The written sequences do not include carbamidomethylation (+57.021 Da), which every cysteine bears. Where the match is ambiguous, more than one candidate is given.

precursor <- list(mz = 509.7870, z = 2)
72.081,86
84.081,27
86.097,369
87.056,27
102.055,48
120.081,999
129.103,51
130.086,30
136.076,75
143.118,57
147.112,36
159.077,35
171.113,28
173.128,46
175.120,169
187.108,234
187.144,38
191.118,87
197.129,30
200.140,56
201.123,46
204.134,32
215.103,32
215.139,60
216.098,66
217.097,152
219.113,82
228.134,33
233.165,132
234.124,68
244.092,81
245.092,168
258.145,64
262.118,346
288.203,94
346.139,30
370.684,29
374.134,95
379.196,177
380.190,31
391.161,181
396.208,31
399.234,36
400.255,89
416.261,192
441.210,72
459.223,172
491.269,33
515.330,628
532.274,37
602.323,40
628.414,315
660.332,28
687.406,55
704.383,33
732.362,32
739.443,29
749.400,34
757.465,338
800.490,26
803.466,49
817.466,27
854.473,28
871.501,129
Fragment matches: 175.120 (y1 +R), 288.203 (y2 +L), 416.261 (y3 +Q), 515.330 (y4 +V), 628.414 (y5 +I), 871.501 (y7 +NE), 262.118 (b2 +FN), 391.161 (b3 +E), 399.234 (y3-NH3), 739.443 (y6-H2O), 854.473 (y7-NH3), 245.092 (b2-NH3), 374.134 (b3-NH3), 234.124 (a2), 200.140 (internal VQ-CO), 216.098 (internal NE-CO), 228.134 (internal VQ), 244.092 (internal NE), 72.081 (V immonium), 86.097 (L/I immonium), 87.056 (N immonium), 102.055 (E immonium), 120.081 (F immonium)
Best candidate: FNEIVQLR
How sure: firm, 99%
Modifications: none
Chemical formula: C46H75N13O13
Intensity explained: 61%
Protein match: Vacuolar proton pump subunit B (PSYICH_LOCUS592, A0A9P0CH32)
Taxon: Psylliodes chrysocephalus
Residues the ladder does not order: none

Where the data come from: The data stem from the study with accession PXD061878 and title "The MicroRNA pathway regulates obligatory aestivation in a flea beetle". Sample organism: Psylliodes chrysocephalus. Protease for the digest: trypsin. The instrument was Q Exactive, and the fragmentation method was HCD.